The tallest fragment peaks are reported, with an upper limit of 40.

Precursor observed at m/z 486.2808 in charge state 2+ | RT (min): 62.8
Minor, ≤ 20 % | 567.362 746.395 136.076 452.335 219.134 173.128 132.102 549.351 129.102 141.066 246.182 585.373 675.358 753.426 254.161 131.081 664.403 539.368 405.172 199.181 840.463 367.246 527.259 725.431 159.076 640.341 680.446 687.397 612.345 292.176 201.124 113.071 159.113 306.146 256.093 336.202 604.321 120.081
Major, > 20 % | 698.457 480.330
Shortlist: {"GTDPRILSI": "almost certain, 99%"}
PTMs: none
Formula: C42H74N12O14
Precursor mass error: +2.4 ppm
Bonds covered: 6 of 8
From protein: IQ calmodulin-binding motif-containing protein 1 (IQCB1, Q15051)
Organism: Homo sapiens
Precursor neutral mass: 970.547 Da
Residues the ladder does not order: G1-T2, P4-R5
Fragment assignments: a(2) 131.081, y(1) 132.102, b(2)-H2O 141.066, b(2) 159.076, y(2)-H2O 201.124, y(2) 219.134, int. PR 254.161, b(3)-H2O 256.093, int. PRI 367.246, int. PRIL 480.330, b(5) 527.259, int. PRILS 567.362, a(6) 612.345, b(6) 640.341, y(6)-H2O 680.446, y(6) 698.457, a(7) 725.431, b(7) 753.426, b(8) 840.463

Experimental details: The sample was sourced from Homo sapiens. Recorded for this sample: run type: fraction series; strain: SK-N-MC expressing HLA-A*02:01; material: cells; health: Ewing sarcoma; treatment: untreated; extract: HLA class I peptides (bb7.2 immunoprecipitation); fraction: 1. The experiment did not involve protease digestion of the sample. Instrument = Orbitrap Fusion.